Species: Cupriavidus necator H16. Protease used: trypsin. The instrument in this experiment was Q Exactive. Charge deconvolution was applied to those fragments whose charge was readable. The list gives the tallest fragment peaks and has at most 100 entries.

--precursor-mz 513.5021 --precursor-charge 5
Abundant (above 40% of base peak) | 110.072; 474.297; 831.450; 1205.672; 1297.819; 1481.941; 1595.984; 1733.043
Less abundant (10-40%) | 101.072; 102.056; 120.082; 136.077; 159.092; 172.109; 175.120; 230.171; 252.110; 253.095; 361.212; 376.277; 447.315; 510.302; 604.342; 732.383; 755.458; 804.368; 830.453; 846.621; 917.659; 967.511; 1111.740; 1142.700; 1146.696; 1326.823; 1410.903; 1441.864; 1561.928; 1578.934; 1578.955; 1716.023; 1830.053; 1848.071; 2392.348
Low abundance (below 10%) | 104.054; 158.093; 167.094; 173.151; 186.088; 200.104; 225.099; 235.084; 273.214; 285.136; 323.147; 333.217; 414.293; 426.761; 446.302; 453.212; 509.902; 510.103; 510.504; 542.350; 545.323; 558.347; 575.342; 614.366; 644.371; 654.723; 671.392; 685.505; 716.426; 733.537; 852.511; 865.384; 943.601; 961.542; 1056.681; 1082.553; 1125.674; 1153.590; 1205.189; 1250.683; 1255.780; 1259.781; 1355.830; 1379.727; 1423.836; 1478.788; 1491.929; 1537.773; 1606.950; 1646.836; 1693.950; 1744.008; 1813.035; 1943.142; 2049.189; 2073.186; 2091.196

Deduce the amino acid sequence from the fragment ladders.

The 5+ precursor at m/z 513.5021 corresponds to a neutral mass of 2562.474 Da.

Series: y; read from: C-terminus; start: water plus a proton (19.018):
y1 376.277: +357.259 = K(+229.16)
y2 733.537: +357.260 = K(+229.16)
y3 846.621: +113.084 = L/I
y4 917.659: +71.038 = A
y5 1111.740: +194.081 = H(+57.02)
y6 1297.819: +186.079 = W
y7 1410.903: +113.084 = L/I
y8 1481.941: +71.038 = A
y9 1595.984: +114.043 = N
y10 1733.043: +137.059 = H
y11 1848.071: +115.028 = D
The whole peptide (MH+) lies 715.41 above the last y ion, matching an unassigned stretch

Beginning at a proton (1.007), read the b ions from the N-terminus:
b1 361.212: +360.205 = M with the terminal +229.16
b2 474.297: +113.085 = L/I
b4 716.426: +242.129 = possibly E + L/I (order not shown)
b5 831.450: +115.024 = D
b7 1082.553: +251.103 = possibly H + N (order not shown)
b8 1153.590: +71.037 = A
b? 1646.836: +493.246 = an unassigned stretch

Putting the steps together: [TMT6plex]-ML[242.129]DHNALWH[Carbamidomethyl]ALK[TMT6plex]K[TMT6plex]. This is not a full sequence. Leu and Ile weigh the same, so both are written L.

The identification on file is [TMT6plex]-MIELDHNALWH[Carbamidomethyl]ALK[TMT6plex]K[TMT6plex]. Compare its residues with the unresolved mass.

Gap 242.129 -> EL (242.127)
Peptide mass: 2562.471 Da (calculated).

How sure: high
What each peak is:
* 110.072 = immonium H
* 1595.984 = y9+
* 1733.043 = y10+
* 1481.941 = y8+
* 1297.819 = y6+
* 831.450 = b5+
* 474.297 = b2+
* 1111.740 = y5+
* 230.171 = cleaved tag
* 1410.903 = y7+
* 376.277 = y1+
* 361.212 = b1+
* 1848.071 = y11+
* 102.056 = immonium E
* 917.659 = y4+
* 1578.955 = y9-NH3+
* 159.092 = immonium W
* 253.095 = internal DH
* 510.302 = precursor-NH3^5 isotope
* 1830.053 = y11-H2O+
* 846.621 = y3+
* 1716.023 = y10-NH3+
* 252.110 = internal HN
* 1082.553 = b7+
* 509.902 = precursor-H2O^5
* 510.103 = precursor-NH3^5
* 716.426 = b4+
* 733.537 = y2+
* 575.342 = a3+
* 333.217 = a1+
* 158.093 = internal NA-CO
* 1943.142 = y12-H2O+
* 446.302 = a2+
* 186.088 = internal NA
* 1646.836 = b11+
* 510.504 = precursor-NH3^5 2nd isotope
* 225.099 = internal DH-CO
* 1153.590 = b8+
* 104.054 = immonium M
* 323.147 = internal HNA
* 2073.186 = y13-NH3+